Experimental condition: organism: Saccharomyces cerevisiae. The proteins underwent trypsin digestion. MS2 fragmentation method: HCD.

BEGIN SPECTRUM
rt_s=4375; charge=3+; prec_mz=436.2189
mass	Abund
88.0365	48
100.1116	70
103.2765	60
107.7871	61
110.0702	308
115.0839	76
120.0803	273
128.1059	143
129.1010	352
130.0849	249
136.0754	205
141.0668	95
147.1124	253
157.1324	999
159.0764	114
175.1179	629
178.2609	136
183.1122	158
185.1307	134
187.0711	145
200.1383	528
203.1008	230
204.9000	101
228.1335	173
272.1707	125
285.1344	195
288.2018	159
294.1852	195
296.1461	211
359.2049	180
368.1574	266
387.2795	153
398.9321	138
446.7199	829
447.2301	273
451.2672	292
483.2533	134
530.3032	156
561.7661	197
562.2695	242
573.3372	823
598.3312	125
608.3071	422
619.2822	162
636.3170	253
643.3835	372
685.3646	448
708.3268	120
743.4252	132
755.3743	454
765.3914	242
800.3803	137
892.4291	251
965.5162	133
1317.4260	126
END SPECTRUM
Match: AITEHFADQFK
Match probability: 99%
Mods: none; Molecular formula: C60H87N15O18; Monoisotopic mass: 1305.6354 Da; Matched intensity: 42%; Observed mass: 1305.635 Da
Peaks accounted for: immonium H 110.0702; immonium F 120.0803; y1-H2O 129.1010; y1-NH3 130.0849; y1 147.1124; a2 157.1324; b2 185.1307; y2 294.1852; y5-NH3 2+ 296.1461; internal TEH 368.1574; y7 2+ 446.7199; y9 2+ 561.7661; y9 2+ M+1 562.2695; y5 608.3071; y6 755.3743; y7 892.4291